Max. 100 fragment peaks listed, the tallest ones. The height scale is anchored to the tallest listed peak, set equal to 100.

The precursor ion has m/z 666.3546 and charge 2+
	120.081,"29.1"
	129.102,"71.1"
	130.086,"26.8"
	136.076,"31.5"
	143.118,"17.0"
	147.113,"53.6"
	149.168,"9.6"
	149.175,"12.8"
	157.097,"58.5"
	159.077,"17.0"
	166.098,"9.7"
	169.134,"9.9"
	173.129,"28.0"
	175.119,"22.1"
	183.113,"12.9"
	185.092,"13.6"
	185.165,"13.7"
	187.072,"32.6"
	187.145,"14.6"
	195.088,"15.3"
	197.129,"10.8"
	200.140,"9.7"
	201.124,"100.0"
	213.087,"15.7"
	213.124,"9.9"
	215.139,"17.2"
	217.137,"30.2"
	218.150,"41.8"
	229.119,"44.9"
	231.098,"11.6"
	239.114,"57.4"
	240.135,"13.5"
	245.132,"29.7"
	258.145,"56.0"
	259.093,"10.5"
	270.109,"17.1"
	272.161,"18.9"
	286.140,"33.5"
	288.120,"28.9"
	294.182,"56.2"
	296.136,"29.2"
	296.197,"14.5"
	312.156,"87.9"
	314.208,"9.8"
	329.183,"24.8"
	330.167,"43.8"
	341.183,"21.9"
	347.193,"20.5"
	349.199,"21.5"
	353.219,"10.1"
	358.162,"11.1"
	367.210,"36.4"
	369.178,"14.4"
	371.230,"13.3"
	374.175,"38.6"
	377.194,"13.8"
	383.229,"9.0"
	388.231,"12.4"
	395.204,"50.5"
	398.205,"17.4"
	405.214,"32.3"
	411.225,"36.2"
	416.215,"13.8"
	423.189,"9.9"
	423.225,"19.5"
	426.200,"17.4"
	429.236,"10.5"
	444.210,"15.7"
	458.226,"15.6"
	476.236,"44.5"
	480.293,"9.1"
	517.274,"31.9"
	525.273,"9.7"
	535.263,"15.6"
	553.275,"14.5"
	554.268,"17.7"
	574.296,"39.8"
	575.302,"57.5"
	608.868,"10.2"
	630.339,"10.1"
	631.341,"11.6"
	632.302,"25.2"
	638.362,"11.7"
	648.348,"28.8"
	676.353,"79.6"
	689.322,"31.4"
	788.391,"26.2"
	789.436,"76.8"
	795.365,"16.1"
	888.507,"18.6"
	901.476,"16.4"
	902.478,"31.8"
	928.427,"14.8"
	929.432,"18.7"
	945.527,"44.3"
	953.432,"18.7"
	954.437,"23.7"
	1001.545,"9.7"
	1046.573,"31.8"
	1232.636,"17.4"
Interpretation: VGETGVITVEEAK (confident)
Chemical formula: C57H98N14O22 | Theoretical neutral mass: 1330.6980 Da | Matched intensity: 42% | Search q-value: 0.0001 | Order not shown by the fragments: none
Labelled peaks: a2 129.102, y1-NH3 130.086, y1 147.113, b2 157.097, y2-H2O 200.140, y2-NH3 201.124, y2 218.150, a3 258.145, internal GET-H2O 270.109, b3 286.140, internal GET 288.120, internal VIT-H2O 296.197, internal VIT 314.208, y3-H2O 329.183, y3-NH3 330.167, y3 347.193, internal VEE 358.162, b4-H2O 369.178, internal TGVI 371.230, a5 416.215, b5-H2O 426.200, b5 444.210, y4-H2O 458.226, y4 476.236, b6-H2O 525.273, y5 575.302, y6 676.353, y7 789.436, y8 888.507, y9 945.527, y10 1046.573, y12 1232.636
Probable second peptide in the scan: DLTVIVDGGGQQK [z=2] - b2 229.119, b4 429.236, y5 517.274, y6 574.296, y7 689.322, y8 788.391, y9 901.476

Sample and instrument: Sample organism: Fusobacterium nucleatum subsp. nucleatum ATCC 23726. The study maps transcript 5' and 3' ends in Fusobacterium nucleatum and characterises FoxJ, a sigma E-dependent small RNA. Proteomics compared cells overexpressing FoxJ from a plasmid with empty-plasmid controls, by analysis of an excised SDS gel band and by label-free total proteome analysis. Conditions of this sample: strain: ATCC 23726; material: cells; genome: NZ_CP028109.1. Cleaved with trypsin. Setup: Orbitrap Fusion, HCD.